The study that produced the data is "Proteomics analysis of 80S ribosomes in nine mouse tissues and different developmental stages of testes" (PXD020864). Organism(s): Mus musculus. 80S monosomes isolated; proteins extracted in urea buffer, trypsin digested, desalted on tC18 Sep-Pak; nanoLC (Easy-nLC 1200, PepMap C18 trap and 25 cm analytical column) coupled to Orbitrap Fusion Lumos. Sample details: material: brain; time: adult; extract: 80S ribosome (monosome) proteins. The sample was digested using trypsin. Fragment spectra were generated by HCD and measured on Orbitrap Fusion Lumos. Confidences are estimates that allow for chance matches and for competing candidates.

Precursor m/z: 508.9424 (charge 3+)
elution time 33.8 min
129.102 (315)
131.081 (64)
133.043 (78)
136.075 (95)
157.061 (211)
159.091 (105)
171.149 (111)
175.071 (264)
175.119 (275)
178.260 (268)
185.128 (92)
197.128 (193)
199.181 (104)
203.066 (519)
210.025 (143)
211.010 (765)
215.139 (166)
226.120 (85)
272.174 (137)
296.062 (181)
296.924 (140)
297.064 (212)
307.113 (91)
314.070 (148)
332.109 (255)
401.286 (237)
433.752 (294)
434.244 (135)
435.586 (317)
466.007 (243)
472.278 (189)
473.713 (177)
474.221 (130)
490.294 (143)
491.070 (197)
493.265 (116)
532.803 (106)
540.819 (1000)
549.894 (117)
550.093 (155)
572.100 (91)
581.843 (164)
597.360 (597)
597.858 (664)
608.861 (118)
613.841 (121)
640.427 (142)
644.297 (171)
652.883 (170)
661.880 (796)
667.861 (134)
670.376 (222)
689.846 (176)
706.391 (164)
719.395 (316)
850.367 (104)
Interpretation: SDELTIHRGDIIR
P(correct): 0.99
Could also be: none close
Formula: C64H109N21O22
Monoisotopic mass: 1523.8056 Da
Precursor error: -0.2 ppm
Explained intensity: 42%
Species: Mus musculus
Order taken from the database: H7-D10
Fragment assignments: y(1) = 175.12, y(3) = 401.29, y(7)^2 = 433.75, y(8)^2 = 490.29, y(9)^2 = 540.82, y(10)^2 = 597.36, y(11)^2 = 661.88, y(12)^2 = 719.40, b(2) = 203.07, b(3) = 332.11, a(2) = 175.07, y(10)^2 M+1 = 597.86